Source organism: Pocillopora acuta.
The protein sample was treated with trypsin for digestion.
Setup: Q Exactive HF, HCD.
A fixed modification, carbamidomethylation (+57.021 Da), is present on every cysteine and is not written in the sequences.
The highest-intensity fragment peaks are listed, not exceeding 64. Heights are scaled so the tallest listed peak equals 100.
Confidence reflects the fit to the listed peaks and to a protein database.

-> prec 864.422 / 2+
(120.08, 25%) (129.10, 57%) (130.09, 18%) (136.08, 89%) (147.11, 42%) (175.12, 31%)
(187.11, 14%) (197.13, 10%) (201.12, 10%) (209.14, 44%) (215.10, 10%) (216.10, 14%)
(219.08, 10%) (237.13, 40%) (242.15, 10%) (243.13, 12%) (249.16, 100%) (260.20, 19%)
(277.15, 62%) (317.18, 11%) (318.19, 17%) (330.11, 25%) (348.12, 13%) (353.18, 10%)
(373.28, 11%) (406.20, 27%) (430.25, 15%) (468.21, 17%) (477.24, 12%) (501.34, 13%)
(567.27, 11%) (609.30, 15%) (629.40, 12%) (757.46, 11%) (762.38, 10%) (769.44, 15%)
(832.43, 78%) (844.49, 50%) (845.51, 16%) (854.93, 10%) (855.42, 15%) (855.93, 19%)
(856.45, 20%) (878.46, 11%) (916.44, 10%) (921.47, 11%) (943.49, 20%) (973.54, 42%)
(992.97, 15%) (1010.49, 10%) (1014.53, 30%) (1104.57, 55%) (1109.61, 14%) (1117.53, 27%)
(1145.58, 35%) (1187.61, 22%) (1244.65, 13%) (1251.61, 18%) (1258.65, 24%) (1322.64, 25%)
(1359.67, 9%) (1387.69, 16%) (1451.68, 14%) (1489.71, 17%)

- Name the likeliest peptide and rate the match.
  YLEAM[Oxidation]MESQQQLIK - confident

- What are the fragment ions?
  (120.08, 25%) [unassigned] (129.10, 57%) [y1-H2O] (130.09, 18%) [y1-NH3] (136.08, 89%) [imm. Y] (147.11, 42%) [y1] (175.12, 31%) [unassigned]
(187.11, 14%) [unassigned] (197.13, 10%) [unassigned] (201.12, 10%) [unassigned] (209.14, 44%) [unassigned] (215.10, 10%) [unassigned] (216.10, 14%) [int. SQ]
(219.08, 10%) [int. AM[Oxidation]] (237.13, 40%) [unassigned] (242.15, 10%) [int. QL] (243.13, 12%) [int. LE] (249.16, 100%) [a2] (260.20, 19%) [y2]
(277.15, 62%) [b2] (317.18, 11%) [unassigned] (318.19, 17%) [unassigned] (330.11, 25%) [int. EAM[Oxidation]-H2O] (348.12, 13%) [int. EAM[Oxidation]] (353.18, 10%) [unassigned]
(373.28, 11%) [y3] (406.20, 27%) [b3] (430.25, 15%) [unassigned] (468.21, 17%) [unassigned] (477.24, 12%) [b4] (501.34, 13%) [y4]
(567.27, 11%) [unassigned] (609.30, 15%) [unassigned] (629.40, 12%) [y5] (757.46, 11%) [y6] (762.38, 10%) [unassigned] (769.44, 15%) [unassigned]
(832.43, 78%) [unassigned] (844.49, 50%) [y7] (845.51, 16%) [unassigned] (854.93, 10%) [unassigned] (855.42, 15%) [p-H2O++] (855.93, 19%) [unassigned]
(856.45, 20%) [unassigned] (878.46, 11%) [unassigned] (916.44, 10%) [unassigned] (921.47, 11%) [unassigned] (943.49, 20%) [unassigned] (973.54, 42%) [y8]
(992.97, 15%) [unassigned] (1010.49, 10%) [unassigned] (1014.53, 30%) [unassigned] (1104.57, 55%) [y9] (1109.61, 14%) [unassigned] (1117.53, 27%) [unassigned]
(1145.58, 35%) [unassigned] (1187.61, 22%) [y10-CH4SO] (1244.65, 13%) [unassigned] (1251.61, 18%) [y10] (1258.65, 24%) [y11-CH4SO] (1322.64, 25%) [y11]
(1359.67, 9%) [unassigned] (1387.69, 16%) [y12-CH4SO] (1451.68, 14%) [y12] (1489.71, 17%) [unassigned]